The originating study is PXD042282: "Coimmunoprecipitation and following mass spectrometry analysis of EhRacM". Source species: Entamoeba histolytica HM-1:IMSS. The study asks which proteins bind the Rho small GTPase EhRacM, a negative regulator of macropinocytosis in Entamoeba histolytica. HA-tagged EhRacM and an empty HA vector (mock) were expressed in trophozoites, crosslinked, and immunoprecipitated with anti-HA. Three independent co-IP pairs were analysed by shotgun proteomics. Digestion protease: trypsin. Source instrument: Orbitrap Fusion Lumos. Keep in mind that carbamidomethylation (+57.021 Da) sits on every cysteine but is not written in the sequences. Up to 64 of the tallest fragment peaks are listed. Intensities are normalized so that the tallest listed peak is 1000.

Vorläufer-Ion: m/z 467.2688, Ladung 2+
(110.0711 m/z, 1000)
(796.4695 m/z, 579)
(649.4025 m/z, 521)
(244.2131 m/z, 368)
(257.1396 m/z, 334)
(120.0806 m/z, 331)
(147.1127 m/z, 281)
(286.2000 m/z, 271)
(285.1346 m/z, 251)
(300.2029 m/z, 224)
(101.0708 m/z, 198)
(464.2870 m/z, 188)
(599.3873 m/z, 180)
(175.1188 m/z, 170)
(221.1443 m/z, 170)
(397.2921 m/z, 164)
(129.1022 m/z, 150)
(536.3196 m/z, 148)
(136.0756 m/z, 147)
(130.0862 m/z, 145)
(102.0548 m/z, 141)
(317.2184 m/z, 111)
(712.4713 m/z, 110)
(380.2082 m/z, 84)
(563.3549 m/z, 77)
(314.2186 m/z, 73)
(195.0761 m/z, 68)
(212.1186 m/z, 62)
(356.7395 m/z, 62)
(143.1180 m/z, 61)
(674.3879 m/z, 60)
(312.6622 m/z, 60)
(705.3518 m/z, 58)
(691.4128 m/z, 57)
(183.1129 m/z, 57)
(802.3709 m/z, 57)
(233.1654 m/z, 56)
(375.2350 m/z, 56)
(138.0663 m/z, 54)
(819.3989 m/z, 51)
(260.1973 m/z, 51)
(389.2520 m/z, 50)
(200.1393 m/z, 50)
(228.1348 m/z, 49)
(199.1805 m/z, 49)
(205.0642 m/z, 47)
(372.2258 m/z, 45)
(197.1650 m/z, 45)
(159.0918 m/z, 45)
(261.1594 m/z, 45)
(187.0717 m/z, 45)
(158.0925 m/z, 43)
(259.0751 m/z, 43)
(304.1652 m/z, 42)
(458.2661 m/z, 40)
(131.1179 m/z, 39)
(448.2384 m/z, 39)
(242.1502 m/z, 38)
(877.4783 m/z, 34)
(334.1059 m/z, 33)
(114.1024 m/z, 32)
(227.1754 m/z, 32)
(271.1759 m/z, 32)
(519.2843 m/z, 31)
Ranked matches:
1. HFIFTLR [very high]
Matched intensity: 45%
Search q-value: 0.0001
Measured neutral mass: 932.523 Da
Order not fixed by the main ion series: T5-L6
Annotated peaks: 110.0711 immonium H | 120.0806 immonium F | 158.0925 y1-NH3 | 175.1188 y1 | 233.1654 int FI-CO | 257.1396 a2 | 261.1594 int FI | 271.1759 y2-NH3 | 285.1346 b2 | 372.2258 y3-NH3 | 380.2082 b6++ | 389.2520 y3 | 458.2661 precursor-H2O++ | 536.3196 y4 | 649.4025 y5 | 796.4695 y6